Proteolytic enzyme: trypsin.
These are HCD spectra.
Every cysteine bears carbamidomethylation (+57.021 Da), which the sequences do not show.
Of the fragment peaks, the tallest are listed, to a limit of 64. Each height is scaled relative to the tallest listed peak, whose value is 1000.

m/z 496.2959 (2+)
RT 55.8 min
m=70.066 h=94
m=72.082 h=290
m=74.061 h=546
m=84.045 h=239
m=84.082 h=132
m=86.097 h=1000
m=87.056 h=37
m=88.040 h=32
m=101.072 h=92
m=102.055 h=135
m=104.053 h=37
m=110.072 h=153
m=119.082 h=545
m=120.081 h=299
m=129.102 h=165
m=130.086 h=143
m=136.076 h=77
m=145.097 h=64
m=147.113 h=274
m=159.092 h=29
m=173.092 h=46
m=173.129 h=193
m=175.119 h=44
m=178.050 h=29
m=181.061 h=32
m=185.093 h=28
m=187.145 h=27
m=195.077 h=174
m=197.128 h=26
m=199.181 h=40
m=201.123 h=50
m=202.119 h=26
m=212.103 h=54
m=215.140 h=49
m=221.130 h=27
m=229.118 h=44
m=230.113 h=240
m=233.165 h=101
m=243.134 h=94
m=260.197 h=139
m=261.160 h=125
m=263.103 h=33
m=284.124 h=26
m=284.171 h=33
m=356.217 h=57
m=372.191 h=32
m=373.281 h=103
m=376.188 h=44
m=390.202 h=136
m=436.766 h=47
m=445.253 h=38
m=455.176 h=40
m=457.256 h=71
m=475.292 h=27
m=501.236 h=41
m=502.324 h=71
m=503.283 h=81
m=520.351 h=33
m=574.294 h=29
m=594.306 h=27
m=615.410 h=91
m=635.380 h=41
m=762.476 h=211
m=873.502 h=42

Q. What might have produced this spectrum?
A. TQFLELLK
Probability: 95%
Runners-up: TQFLELIK, 5%
Leucine and isoleucine cannot be told apart here.

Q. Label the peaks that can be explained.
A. 147.11 = y1 | 260.20 = y2 | 373.28 = y3 | 502.32 = y4 | 615.41 = y5 | 762.48 = y6 | 230.11 = b2 | 129.10 = y1-H2O | 130.09 = y1-NH3 | 873.50 = y7-NH3 | 436.77 = y7-H2O++ | 212.10 = b2-H2O | 74.06 = a1 | 202.12 = a2 | 215.14 = int(LE-CO) | 233.17 = int(FL-CO) | 243.13 = int(LE) | 261.16 = int(FL) | 356.22 = int(LEL) | 372.19 = int(FLE-H2O) | 390.20 = int(FLE) | 503.28 = int(FLEL) | 84.05 = imm(E-H2O) | 84.08 = imm(K-NH3) | 86.10 = imm(L/I) | 101.07 = imm(Q) | 102.06 = imm(E) | 120.08 = imm(F)